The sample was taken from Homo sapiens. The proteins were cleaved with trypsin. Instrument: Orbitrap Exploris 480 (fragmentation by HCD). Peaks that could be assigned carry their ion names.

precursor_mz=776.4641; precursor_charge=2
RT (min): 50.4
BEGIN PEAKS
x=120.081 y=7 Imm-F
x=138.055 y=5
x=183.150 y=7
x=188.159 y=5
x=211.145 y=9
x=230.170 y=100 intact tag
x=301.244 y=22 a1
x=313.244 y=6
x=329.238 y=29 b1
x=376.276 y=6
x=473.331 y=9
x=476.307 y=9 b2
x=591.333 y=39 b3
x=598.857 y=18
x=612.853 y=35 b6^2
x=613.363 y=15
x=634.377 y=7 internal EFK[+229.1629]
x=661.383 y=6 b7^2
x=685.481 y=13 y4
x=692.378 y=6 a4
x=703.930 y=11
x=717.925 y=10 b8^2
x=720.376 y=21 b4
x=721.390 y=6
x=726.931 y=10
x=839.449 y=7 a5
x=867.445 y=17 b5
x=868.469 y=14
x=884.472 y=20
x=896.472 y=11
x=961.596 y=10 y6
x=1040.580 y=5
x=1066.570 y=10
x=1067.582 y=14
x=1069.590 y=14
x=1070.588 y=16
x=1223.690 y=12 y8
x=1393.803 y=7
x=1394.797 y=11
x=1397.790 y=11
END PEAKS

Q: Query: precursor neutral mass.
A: With 1.00728 as the proton mass, (m/z − 1.00728) × 2 = 1550.914 Da.

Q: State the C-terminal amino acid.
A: Valine, i.e. V.

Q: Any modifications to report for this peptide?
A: Yes - a TMT 6/10/11-plex tag on the N-terminus and a TMT 6/10/11-plex tag on K6.

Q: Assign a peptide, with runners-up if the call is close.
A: [+229.1629]-VFDEFK[+229.1629]PLV
Posterior probability: 0.99
Also possible: none close

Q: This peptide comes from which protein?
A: Albumin (ALB, P02768), residues 397 to 405.

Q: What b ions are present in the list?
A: b1, b2, b3, b4, b5, b6, b7 and b8.

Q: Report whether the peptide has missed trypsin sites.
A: The peptide contains none.